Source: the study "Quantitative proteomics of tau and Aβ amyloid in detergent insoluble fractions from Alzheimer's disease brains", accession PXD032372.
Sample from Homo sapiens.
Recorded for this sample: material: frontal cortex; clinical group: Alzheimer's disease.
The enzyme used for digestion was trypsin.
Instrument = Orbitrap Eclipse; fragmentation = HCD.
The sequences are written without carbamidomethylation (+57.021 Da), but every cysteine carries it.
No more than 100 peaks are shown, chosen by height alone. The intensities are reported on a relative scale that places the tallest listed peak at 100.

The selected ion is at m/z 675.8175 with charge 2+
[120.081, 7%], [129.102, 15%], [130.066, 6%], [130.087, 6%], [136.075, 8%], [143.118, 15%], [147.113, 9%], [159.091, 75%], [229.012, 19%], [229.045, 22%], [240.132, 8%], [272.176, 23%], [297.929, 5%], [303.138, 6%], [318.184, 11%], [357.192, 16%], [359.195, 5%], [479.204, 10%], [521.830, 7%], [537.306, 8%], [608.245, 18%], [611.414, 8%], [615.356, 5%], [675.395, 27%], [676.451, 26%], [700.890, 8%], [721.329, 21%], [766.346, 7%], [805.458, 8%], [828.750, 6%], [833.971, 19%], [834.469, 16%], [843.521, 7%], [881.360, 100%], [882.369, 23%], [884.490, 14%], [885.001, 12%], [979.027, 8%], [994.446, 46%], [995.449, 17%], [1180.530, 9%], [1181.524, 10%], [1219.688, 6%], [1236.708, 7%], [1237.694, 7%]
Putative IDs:
1. GIWICLECSGR (secure)
Molecular formula: C57H91N17O17S2 | Mass error: -1.2 ppm | Share of listed intensity explained: 50% | Protein: ADP-ribosylation factor GTPase-activating protein 1 (ARFGAP1, Q8N6T3) | Location: 38-48 | Species: Homo sapiens | Neutral mass: 1349.620 Da | Peptide ends: one end was not made by the enzyme
Annotation: 143.12 [a2], 159.09 [Imm-W], 357.19 [b3], 479.20 [y4], 608.25 [y5], 721.33 [y6], 881.36 [y7], 882.37 [y7 iso1], 994.45 [y8], 995.45 [y8 iso1], 1180.53 [y9], 1181.52 [y9 iso1]